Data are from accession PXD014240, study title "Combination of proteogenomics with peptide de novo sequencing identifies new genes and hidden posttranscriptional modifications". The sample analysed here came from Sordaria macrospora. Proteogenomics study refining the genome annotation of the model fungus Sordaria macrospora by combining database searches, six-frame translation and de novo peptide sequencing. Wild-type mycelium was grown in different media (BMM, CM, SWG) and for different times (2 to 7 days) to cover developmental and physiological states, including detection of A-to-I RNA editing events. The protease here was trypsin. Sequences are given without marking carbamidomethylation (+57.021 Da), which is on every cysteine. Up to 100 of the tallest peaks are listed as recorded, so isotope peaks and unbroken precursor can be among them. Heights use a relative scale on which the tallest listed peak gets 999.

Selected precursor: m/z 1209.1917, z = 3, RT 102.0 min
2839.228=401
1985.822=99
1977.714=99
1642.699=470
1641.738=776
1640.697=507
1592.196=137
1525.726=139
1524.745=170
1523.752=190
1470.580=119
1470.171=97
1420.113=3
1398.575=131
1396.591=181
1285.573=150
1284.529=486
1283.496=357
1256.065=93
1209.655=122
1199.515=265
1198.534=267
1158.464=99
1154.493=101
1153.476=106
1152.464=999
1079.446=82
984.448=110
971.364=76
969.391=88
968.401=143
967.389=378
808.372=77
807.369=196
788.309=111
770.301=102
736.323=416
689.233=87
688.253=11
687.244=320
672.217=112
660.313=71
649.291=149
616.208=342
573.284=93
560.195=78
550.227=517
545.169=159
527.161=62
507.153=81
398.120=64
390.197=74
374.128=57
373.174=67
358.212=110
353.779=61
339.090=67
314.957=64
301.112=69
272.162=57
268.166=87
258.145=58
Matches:
1. ADNGSDEVDVDDLLDHFQPFLMGQCASVCNEK - 90%
Modifications: only the fixed ones
Chemical formula: C151H229N41O57S3
Calculated mass: 3624.5443 Da
Precursor mass error: +2.5 ppm
Bonds covered: 14 of 31
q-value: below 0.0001
Protein match: Nitronate monooxygenase domain-containing protein (SMACR_01661, A0A8S9A171)
Residues: 317-348
Measured neutral mass: 3624.553 Da
Order not shown by the fragments: A1-N3, G4-D6, D9-Q18, P19-F20, G23-Q24, N30-K32
Explained peaks:
| m/z | ion |
|---|---|
| 390.197 | y3 |
| 550.227 | y4 |
| 649.291 | y5 |
| 736.323 | y6 |
| 807.369 | y7 |
| 967.389 | y8 |
| 1152.464 | y10 |
| 1283.496 | y11 |
| 1396.591 | y12 |
| 1640.697 | y14 |
| 301.112 | b3 |
| 560.195 | b6 |
| 689.233 | b7 |
| 788.309 | b8 |
| 1985.822 | b18 |
| 258.145 | y2-H2O |
| 373.174 | y3-NH3 |
| 672.217 | b7-NH3 |
| 770.301 | b8-H2O |
| 358.212 | internal PFL |
| 374.128 | internal DNGS |
| 808.372 | y7 M+1 |
| 1153.476 | y10 M+1 |